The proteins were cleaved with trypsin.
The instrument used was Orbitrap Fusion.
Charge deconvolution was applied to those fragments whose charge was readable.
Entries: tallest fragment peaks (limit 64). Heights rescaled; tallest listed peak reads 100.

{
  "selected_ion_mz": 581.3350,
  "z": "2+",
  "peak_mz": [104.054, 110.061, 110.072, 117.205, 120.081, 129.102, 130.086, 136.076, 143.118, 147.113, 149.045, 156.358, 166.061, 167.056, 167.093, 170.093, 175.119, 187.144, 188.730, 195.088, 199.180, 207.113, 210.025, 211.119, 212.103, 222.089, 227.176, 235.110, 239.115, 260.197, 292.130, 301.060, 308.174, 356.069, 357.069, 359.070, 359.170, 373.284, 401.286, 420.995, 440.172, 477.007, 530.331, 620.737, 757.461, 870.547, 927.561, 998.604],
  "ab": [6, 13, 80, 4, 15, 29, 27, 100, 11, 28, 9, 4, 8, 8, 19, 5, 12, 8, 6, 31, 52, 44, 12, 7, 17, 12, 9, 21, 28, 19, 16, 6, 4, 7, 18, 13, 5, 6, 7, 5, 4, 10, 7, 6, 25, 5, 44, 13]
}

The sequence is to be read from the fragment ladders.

With m/z 581.3350 and charge 2+, the precursor has a neutral mass of 1160.655 Da.

y series | from C-terminus | start H2O + H+ (19.018):
y1 175.119: +156.101 = R
y3 401.286: +226.167 = tentatively L/I + L/I
y4 530.331: +129.045 = E
y6 757.461: +227.130 = maybe A + R, or L/I + N, or Q + V; order not shown
y7 870.547: +113.086 = L/I
y8 927.561: +57.014 = G
y9 998.604: +71.043 = A
What remains between the final y ion and the whole peptide (MH+)? 163.06 = Y

b ions: N-terminus first, starting mass one proton (1.007):
b2 235.110: +234.103 = maybe A + Y, or F + S, or H + P; order not shown
b3 292.130: +57.020 = G

These singly charged ions give only part of the sequence: YAGL(227.130 Da)E(226.167 Da)R. Each L may be isoleucine.

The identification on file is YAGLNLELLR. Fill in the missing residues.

227.130 = NL (calculated 227.127)
226.167 = LL (calculated 226.168)
Whole peptide: calculated 1160.655 Da, measured 1160.655.

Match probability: 0.99
Peak labels:
ion	m/z
imm Y	136.076
y1	175.119
a2	207.113
b2	235.110
b3	292.130
y3	401.286
y4	530.331
y6	757.461
y7	870.547
y8	927.561
y9	998.604